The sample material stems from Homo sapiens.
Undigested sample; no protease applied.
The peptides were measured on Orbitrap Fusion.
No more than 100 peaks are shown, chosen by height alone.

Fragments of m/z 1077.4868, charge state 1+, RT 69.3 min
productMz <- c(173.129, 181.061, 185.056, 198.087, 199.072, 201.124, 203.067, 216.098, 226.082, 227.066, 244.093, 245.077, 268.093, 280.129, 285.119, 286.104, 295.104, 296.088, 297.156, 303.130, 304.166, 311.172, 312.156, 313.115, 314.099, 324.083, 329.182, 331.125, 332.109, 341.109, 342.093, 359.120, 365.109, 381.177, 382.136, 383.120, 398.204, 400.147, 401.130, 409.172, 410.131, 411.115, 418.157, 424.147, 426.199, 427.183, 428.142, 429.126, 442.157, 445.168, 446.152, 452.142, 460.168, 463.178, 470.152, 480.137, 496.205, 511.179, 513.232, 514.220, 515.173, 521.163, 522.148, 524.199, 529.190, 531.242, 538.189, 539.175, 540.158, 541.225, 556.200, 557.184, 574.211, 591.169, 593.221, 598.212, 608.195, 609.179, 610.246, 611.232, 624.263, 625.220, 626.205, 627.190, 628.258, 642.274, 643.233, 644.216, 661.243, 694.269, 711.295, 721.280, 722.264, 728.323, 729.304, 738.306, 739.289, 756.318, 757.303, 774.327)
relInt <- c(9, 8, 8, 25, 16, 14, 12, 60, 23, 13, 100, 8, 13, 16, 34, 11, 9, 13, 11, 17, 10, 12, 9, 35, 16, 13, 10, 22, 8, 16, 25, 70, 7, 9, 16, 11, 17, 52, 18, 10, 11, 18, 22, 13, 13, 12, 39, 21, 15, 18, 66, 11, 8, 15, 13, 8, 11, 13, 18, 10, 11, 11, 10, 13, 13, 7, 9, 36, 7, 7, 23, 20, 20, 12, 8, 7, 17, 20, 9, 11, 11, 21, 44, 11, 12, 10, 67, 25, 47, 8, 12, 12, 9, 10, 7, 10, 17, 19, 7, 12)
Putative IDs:
1. NEDSQSIVW	99%
Mods: none
Calculated mass: 1076.4775 Da
Precursor mass error: +1.9 ppm
Share of listed intensity explained: 42%
Bonds covered: 6 of 8
Source protein: Ataxin-10 (ATXN10, Q9UBB4)
Protein positions: 146-154
What each peak is: b2 = 244.09; b3 = 359.12; b6-H2O = 643.23; b4 = 446.15; a2 = 216.10; b6 = 661.24; b4-H2O = 428.14; int(SQS-H2O) = 285.12; b6-NH3 = 644.22; b5-H2O = 556.20; a3 = 331.13; a4 = 418.16; b4-NH3 = 429.13; b5-NH3 = 557.18; b5 = 574.21; b7-H2O = 756.32; int(SQS) = 303.13; int(EDS-H2O) = 314.10; b7 = 774.33; int(QSI-H2O) = 311.17; y2 = 304.17; int(QSI) = 329.18; int(EDS) = 332.11; int(EDSQ) = 460.17; b7-NH3 = 757.30